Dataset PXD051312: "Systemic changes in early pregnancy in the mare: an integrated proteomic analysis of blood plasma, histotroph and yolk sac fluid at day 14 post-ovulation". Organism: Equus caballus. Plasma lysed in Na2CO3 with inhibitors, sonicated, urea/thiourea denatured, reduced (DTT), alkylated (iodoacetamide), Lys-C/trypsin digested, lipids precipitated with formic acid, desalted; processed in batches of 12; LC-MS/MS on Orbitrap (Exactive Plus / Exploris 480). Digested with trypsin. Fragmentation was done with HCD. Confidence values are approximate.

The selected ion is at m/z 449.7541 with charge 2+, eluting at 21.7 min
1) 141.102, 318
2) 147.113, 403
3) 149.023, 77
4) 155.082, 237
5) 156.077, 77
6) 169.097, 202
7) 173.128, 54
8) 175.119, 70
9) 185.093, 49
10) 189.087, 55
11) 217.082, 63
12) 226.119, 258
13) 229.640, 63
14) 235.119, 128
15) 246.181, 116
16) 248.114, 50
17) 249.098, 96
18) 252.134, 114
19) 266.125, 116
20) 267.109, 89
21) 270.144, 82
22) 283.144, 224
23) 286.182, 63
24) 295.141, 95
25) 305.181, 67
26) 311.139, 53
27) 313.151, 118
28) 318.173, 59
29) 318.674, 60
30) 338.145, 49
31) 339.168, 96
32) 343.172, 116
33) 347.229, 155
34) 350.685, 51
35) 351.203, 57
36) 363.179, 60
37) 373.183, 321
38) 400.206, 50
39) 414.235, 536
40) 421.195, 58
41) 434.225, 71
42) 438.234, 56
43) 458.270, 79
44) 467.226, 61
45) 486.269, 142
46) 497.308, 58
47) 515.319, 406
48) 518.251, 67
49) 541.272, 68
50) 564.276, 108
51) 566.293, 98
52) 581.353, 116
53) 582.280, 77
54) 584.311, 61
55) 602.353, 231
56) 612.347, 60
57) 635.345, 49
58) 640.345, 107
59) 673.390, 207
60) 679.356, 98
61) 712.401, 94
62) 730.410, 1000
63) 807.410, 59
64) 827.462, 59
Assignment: APGASPATVK [secure]
Mods: none; Formula: C39H67N11O13; Mass error: +1.9 ppm; Cleavages seen: 8 of 9; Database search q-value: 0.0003
Peak identities: {"141.102": "a2", "147.113": "y1", "155.082": "int PG", "169.097": "b2", "185.093": "int SP", "226.119": "b3", "246.181": "y2", "252.134": "int PAT-H2O", "270.144": "int PAT", "313.151": "int PGAS", "347.229": "y3", "414.235": "y9++", "497.308": "y5-H2O", "515.319": "y5", "602.353": "y6", "673.390": "y7", "712.401": "y8-H2O", "730.410": "y8", "827.462": "y9"}